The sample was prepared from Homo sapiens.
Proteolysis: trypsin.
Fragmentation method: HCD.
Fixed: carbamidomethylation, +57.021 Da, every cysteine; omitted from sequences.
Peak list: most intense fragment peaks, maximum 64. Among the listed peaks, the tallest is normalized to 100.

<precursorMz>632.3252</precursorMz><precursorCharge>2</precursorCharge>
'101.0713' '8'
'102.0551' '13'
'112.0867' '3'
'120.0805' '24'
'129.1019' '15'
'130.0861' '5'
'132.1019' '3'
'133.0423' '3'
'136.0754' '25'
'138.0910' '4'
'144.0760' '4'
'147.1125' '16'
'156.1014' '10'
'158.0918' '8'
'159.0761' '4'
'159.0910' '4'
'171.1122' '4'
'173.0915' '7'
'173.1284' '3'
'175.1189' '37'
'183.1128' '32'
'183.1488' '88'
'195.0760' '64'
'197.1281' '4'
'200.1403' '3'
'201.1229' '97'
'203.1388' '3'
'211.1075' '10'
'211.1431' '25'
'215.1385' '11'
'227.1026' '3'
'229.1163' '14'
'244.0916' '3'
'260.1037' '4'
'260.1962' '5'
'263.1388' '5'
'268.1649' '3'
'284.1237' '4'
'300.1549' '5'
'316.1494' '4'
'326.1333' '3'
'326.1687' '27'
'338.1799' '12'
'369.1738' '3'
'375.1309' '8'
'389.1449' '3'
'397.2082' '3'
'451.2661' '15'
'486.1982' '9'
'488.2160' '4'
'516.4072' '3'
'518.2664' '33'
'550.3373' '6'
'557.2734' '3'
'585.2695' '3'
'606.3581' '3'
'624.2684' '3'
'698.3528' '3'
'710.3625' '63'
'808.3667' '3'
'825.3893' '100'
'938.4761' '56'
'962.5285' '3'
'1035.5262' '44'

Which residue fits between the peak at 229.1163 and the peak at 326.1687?
The gap is 97.0524, which matches proline (P), residue mass 97.0528.

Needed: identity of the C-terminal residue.
Arginine, written R.

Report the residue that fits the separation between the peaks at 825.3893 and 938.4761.
With a residue mass of 113.0841, leucine or isoleucine (L/I) matches the gap of 113.0868.

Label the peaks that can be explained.
175.1189	y1 +R
338.1799	y2 +Y
451.2661	y3 +L
550.3373	y4 +V
710.3625	y5 +C
825.3893	y6 +D
938.4761	y7 +L
1035.5262	y8 +P
518.2664	y8²⁺
229.1163	b2 +Q[Deamidated]V
326.1687	b3 +P
158.0918	y1-NH3
808.3667	y6-NH3
211.1075	b2-H2O
102.0551	a1
201.1229	a2
183.1488	int(PL-CO)
197.1281	int(VP)
211.1431	int(PL)
260.1037	int(CV)
375.1309	int(DCV)
389.1449	int(LDC)
486.1982	int(PLDC)
488.2160	int(LDCV)
585.2695	int(PLDCV)
698.3528	int(PLDCVL)
112.0867	R-NH3 immonium
133.0423	C(cam) immonium
136.0754	Y immonium

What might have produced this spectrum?
Q[Deamidated]VPLDCVLYR
Certainty: 0.99
Runners-up: none in contention

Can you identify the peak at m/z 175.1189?
m/z 175.1189 is y1: the last residue (R), charge 1+.

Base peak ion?
Peak m/z 825.3893 -> y6: the last 6 residues (DCVLYR), charge 1+.

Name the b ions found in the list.
b2 and b3.

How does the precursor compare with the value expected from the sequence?
The m/z should be 632.3237 in theory, so the error is +2.3 ppm.